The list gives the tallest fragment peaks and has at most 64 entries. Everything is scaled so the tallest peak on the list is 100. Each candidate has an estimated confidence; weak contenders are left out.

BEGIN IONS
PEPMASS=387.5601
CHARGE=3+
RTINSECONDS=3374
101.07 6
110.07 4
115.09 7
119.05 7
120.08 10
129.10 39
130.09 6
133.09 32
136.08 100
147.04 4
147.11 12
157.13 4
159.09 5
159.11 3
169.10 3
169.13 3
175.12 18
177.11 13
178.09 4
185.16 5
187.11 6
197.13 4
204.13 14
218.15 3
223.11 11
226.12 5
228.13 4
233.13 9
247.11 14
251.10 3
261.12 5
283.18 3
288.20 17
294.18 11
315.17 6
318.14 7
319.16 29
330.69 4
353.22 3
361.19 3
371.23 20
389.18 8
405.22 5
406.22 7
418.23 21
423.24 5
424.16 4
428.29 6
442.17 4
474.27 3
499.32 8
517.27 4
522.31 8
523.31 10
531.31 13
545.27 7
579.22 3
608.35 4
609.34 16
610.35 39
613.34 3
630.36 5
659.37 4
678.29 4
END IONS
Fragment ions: 136.08 -> immonium Y; 129.10 -> y1-H2O; 319.16 -> y2; 418.23 -> y3; 531.31 -> y4; 147.11 -> y1; 389.18 -> int. PYGA; 318.14 -> int. PYG; 130.09 -> y1-NH3; 630.36 -> b6; 659.37 -> y6; 613.34 -> b6-NH3
Shortlist: {"LKPYGALVD[+57.0215]K": 0.70}

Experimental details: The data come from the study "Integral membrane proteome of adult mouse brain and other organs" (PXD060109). The sample analysed here came from Mus musculus. Sample details: genotype: wild type; material: bladder; extract: integral membrane fraction (carbonate-extracted); time: adult. Digestion of the proteins employed trypsin.